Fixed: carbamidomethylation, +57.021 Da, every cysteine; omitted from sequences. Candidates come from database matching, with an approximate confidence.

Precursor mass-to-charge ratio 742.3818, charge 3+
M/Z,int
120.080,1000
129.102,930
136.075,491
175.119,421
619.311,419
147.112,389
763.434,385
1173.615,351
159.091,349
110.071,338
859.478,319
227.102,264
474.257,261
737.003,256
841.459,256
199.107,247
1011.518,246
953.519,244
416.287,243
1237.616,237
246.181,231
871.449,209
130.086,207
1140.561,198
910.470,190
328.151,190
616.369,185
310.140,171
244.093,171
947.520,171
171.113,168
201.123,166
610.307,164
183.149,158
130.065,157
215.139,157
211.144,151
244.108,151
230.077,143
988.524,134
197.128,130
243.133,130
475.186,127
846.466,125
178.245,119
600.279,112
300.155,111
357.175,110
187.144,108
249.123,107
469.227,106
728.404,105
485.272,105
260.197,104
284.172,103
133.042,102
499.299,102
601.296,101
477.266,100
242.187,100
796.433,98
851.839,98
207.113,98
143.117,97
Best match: IKNELGWFPETM(+15.99)FAEGIVK, probability 99%
Modifications: oxidation on M12 | Molecular formula: C104H157N23O29S | Error: -0.1 ppm | Share of listed intensity explained: 52% | Cleavages seen: 12 of 18 | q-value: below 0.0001 | Neutral mass: 2224.124 Da | Residues the ladder does not order: I1-K2, N3-E4, L5-W7, A14-E15, G16-I17
What each peak is: {"120.080": "immonium F", "129.102": "y1-18", "130.086": "y1-17", "147.112": "y1", "159.091": "immonium W", "242.187": "b2", "246.181": "y2", "300.155": "int ELG", "310.140": "int PET-18", "328.151": "int PET", "357.175": "int NEL", "416.287": "y4", "475.186": "int PETM(+15.99)", "485.272": "b4", "610.307": "y11-18^2+", "616.369": "y6", "619.311": "y11^2+", "763.434": "y7", "841.459": "b7", "910.470": "y8", "947.520": "y9-64", "988.524": "b8", "1011.518": "y9", "1140.561": "y10", "1173.615": "y11-64", "1237.616": "y11"}

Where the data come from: Sample: Prevotella intermedia ATCC 25611 = DSM 20706. Sample details: strain: ATCC 25611; medium: brain-heart infusion and tryptic soy broth with hemin, vitamin K and cysteine; time: 24 h growth. Proteolytic enzyme: trypsin. The measurements were made on Orbitrap Fusion Lumos.